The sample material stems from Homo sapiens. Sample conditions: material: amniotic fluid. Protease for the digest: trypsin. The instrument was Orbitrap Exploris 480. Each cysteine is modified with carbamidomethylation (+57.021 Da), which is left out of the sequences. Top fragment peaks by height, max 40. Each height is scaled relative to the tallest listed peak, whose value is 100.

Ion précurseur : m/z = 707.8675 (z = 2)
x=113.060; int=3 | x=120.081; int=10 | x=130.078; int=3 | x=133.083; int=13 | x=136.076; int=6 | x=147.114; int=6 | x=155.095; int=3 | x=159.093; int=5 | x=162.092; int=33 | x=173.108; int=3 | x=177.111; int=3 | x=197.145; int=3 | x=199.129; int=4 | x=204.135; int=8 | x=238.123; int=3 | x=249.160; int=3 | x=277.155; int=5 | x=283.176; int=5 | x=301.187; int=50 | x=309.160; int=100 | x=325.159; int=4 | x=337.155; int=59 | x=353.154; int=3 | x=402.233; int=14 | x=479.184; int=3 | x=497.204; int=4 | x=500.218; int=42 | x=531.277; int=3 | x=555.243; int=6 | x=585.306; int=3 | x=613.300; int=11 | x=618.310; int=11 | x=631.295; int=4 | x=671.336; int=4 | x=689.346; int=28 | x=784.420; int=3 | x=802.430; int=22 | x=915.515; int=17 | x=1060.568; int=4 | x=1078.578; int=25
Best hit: [Delta:H(2)C(2)]-FYYLIASETPGK
Reliability: 0.85
Competing matches: none
PTMs: an acetaldehyde adduct on the N-terminus; Calculated mass: 1413.7180 Da; Backbone bonds with an ion: 10 of 11; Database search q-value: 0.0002; Source protein: Kallistatin (SERPINA4, P29622); Position in protein: 62-73; Neutral mass: 1413.720 Da; Order not fixed by the main ion series: F1-Y2
Peak identities:
  120.081 immonium F
  136.076 immonium Y
  147.114 y1
  204.135 y2
  249.160 YL-CO internal
  277.155 YL internal
  283.176 y3-H2O
  301.187 y3
  309.160 a2
  337.155 b2
  402.233 y4
  500.218 b3
  531.277 y5
  585.306 a4
  613.300 b4
  618.310 y6
  671.336 y7-H2O
  689.346 y7
  784.420 y8-H2O
  802.430 y8
  915.515 y9
  1060.568 y10-H2O
  1078.578 y10